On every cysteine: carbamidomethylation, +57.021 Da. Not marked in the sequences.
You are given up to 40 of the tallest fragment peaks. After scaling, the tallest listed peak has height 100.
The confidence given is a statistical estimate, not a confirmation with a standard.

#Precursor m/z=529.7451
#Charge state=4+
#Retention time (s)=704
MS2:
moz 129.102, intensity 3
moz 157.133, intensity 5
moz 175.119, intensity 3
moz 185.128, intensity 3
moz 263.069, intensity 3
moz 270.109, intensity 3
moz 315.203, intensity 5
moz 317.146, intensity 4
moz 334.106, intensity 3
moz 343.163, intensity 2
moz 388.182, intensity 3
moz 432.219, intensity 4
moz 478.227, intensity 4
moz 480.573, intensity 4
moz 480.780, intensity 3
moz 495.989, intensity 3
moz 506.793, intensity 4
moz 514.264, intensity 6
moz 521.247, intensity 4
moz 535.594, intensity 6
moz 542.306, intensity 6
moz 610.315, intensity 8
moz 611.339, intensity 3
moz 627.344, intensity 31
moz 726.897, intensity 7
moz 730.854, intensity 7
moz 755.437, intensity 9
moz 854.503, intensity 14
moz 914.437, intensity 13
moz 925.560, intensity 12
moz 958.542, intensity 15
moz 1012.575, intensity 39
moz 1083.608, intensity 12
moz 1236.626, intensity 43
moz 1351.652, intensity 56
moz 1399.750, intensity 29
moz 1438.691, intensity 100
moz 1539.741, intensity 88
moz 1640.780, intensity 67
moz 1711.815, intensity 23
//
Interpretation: AAM(+15.99)DATTSDYDREKLQER
ID confidence: 99%
PTMs: oxidation on M3 | Molecular formula: C85H138N26O35S | Monoisotopic mass: 2114.9539 Da | Bond coverage: 9 of 17 | From protein: Mitochondrial chaperonin 60 (cpn60C, I2FKQ9) | Residues the ladder does not order: A1-D4, Y10-D11, R12-L15, Q16-E17
Annotation:
m/z 175.119: y1
m/z 432.219: y3
m/z 958.542: y7
m/z 1236.626: y9
m/z 1351.652: y10
m/z 1438.691: y11
m/z 1539.741: y12
m/z 1640.780: y13
m/z 1711.815: y14
m/z 610.315: y9-NH3++
m/z 263.069: M(+15.99)D internal
m/z 334.106: AM(+15.99)D internal

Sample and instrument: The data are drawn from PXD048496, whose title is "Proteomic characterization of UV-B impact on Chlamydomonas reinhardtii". Taxon: Chlamydomonas reinhardtii. Experimental condition: material: cells, membrane-enriched pellet; treatment: control (UV-B blocked); time: 16 h; medium: High Salt Medium. Enzyme used for proteolysis: trypsin. Analysis was carried out on Q Exactive HF.